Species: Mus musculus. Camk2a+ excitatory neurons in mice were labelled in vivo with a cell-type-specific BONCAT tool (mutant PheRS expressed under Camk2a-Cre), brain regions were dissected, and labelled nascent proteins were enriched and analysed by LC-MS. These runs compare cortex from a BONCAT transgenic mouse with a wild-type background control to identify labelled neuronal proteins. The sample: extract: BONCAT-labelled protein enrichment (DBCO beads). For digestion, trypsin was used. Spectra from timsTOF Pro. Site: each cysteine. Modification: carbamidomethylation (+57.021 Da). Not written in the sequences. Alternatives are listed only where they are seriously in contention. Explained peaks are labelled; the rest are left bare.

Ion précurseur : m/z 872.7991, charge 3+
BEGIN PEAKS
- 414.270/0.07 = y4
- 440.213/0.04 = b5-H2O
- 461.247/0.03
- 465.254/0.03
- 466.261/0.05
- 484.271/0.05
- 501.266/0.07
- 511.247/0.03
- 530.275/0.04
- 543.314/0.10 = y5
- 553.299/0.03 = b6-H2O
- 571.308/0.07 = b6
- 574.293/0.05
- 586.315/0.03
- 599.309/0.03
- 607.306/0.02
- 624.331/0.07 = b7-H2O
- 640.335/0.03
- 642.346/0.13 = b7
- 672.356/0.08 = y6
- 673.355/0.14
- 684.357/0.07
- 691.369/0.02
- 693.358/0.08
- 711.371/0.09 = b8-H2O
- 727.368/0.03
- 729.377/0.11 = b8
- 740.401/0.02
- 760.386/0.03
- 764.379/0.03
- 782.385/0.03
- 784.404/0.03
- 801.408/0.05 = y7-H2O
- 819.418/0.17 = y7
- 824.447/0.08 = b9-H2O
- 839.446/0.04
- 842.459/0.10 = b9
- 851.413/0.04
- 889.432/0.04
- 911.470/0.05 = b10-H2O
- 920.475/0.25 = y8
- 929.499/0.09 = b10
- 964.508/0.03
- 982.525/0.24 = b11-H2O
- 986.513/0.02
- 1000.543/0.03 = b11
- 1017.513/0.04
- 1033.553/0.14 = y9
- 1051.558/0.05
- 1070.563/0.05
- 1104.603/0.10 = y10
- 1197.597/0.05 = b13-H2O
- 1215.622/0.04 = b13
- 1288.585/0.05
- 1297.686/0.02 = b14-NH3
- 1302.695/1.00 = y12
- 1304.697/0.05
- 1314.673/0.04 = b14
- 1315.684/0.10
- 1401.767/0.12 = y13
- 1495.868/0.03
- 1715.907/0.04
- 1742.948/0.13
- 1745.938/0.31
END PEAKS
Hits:
* LSAGELASLSASQVPTALTFEEPVAK (near certain)
Modified residues: none | Theoretical neutral mass: 2615.3694 Da | Explained intensity: 63% | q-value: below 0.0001 | Observed mass: 2615.375 Da